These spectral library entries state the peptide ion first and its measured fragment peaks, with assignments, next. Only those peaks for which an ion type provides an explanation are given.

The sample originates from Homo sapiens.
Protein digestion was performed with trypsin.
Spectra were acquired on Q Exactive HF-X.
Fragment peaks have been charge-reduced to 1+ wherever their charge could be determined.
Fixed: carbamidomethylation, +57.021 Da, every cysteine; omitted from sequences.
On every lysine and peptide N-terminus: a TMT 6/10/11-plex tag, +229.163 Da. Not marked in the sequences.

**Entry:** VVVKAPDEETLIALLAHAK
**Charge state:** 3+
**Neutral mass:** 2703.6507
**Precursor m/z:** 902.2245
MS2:
(102.055 : 5) <imm. E>
(110.072 : 62) <imm. H>
(209.104 : 9) <internal AH>
(230.171 : 97) <cleaved tag>
(298.214 : 5) <internal LIA>
(301.245 : 13) <a1>
(329.240 : 28) <b1>
(376.277 : 54) <y1>
(428.308 : 18) <b2>
(447.314 : 64) <y2>
(527.377 : 12) <b3>
(584.374 : 20) <y3>
(655.411 : 52) <y4>
(768.496 : 29) <y5>
(881.580 : 18) <y6>
(884.637 : 23) <b4>
(927.679 : 7) <a5>
(952.618 : 28) <y7>
(955.673 : 25) <b5>
(1065.702 : 10) <y8>
(1167.747 : 100) <b7>
(1296.797 : 12) <b8>
(1397.847 : 7) <a9>
(1425.840 : 34) <b9>
(1498.893 : 11) <a10>
(1508.880 : 24) <b10-H2O>
(1526.890 : 70) <b10>
(1611.980 : 18) <a11>
(1621.964 : 20) <b11-H2O>
(1639.974 : 89) <b11>
(1725.065 : 5) <a12>
(1753.059 : 61) <b12>
(1824.096 : 75) <b13>
(1937.181 : 18) <b14>
(2050.267 : 5) <b15>
(2376.438 : 5) <y18>
(2704.667 : 24) <prec>
ID confidence: 0.99

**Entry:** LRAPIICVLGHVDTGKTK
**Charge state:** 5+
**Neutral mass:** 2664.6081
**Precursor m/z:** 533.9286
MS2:
(110.071 : 96) <imm. H>
(133.043 : 7) <imm. C(cam)>
(167.093 : 11) <internal GH-CO>
(195.088 : 8) <internal GH>
(230.171 : 23) <cleaved tag>
(477.324 : 8) <y2>
(499.356 : 9) <b2>
(553.367 : 9) <b3-NH3>
(780.530 : 13) <b5>
(865.620 : 9) <a6>
(891.604 : 14) <y4>
(893.615 : 26) <b6>
(992.652 : 56) <y5>
(1025.651 : 18) <a7>
(1053.646 : 90) <b7>
(1107.679 : 100) <y6>
(1124.719 : 28) <a8>
(1152.715 : 65) <b8>
(1206.748 : 59) <y7>
(1237.802 : 5) <a9>
(1265.799 : 32) <b9>
(1294.825 : 5) <a10>
(1322.820 : 82) <b10>
(1343.807 : 15) <y8>
(1400.828 : 16) <y9>
(1431.884 : 25) <a11>
(1459.877 : 9) <b11>
(1513.914 : 7) <y10>
(1673.978 : 7) <b13>
ID confidence: 0.99

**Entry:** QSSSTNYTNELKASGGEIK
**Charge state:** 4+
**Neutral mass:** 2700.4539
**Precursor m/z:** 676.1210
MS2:
(102.055 : 6) <imm. E>
(136.076 : 88) <imm. Y>
(198.088 : 5) <internal TN-H2O>
(216.099 : 13) <internal TN>
(226.083 : 5) <internal NE-H2O>
(230.171 : 100) <cleaved tag>
(244.093 : 10) <internal NE>
(358.230 : 18) <b1>
(376.277 : 72) <y1>
(429.304 : 5) <internal KA>
(445.262 : 14) <b2>
(471.350 : 6) <y2-H2O>
(489.361 : 32) <y2>
(504.299 : 6) <a3>
(514.283 : 8) <b3-H2O>
(532.295 : 22) <b3>
(591.332 : 6) <a4>
(600.393 : 6) <y3-H2O>
(601.316 : 18) <b4-H2O>
(618.405 : 5) <y3>
(619.327 : 27) <b4>
(702.365 : 20) <b5-H2O>
(714.437 : 9) <y5-H2O>
(720.374 : 24) <b5>
(732.447 : 24) <y5>
(806.422 : 7) <a6>
(816.405 : 8) <b6-H2O>
(819.480 : 20) <y6>
(834.418 : 72) <b6>
(890.518 : 15) <y7>
(997.481 : 22) <b7>
(1098.531 : 6) <b8>
(1247.776 : 44) <y8>
(1341.613 : 6) <b10>
(1360.860 : 36) <y9>
(1471.892 : 6) <y10-H2O>
(1489.903 : 22) <y10>
(1586.924 : 7) <y11-NH3>
(1603.947 : 40) <y11>
(1704.995 : 28) <y12>
ID confidence: 0.99

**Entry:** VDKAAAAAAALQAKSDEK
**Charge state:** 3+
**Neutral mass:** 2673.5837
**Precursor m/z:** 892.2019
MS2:
(230.171 : 100) <cleaved tag>
(301.245 : 7) <a1>
(329.240 : 10) <b1>
(376.277 : 24) <y1>
(444.267 : 19) <b2>
(505.320 : 34) <y2>
(620.348 : 5) <y3>
(707.380 : 14) <y4>
(801.526 : 6) <b3>
(872.564 : 9) <b4>
(943.602 : 12) <b5>
(1014.638 : 16) <b6>
(1064.639 : 15) <y5>
(1085.676 : 15) <b7>
(1135.676 : 9) <y6>
(1156.714 : 32) <b8>
(1227.751 : 39) <b9>
(1246.711 : 5) <y7-NH3>
(1263.735 : 17) <y7>
(1298.788 : 43) <b10>
(1376.820 : 11) <y8>
(1411.872 : 13) <b11>
(1447.856 : 10) <y9>
(1518.893 : 6) <y10>
(1539.932 : 9) <b12>
(1589.932 : 6) <y11>
(1660.970 : 6) <y12>
(1803.045 : 6) <y14>
(1874.083 : 6) <y15>
(1968.231 : 11) <b14>
(2170.292 : 29) <b16>
(2231.340 : 35) <y16>
(2299.333 : 7) <b17>
(2346.372 : 11) <y17>
ID confidence: 0.99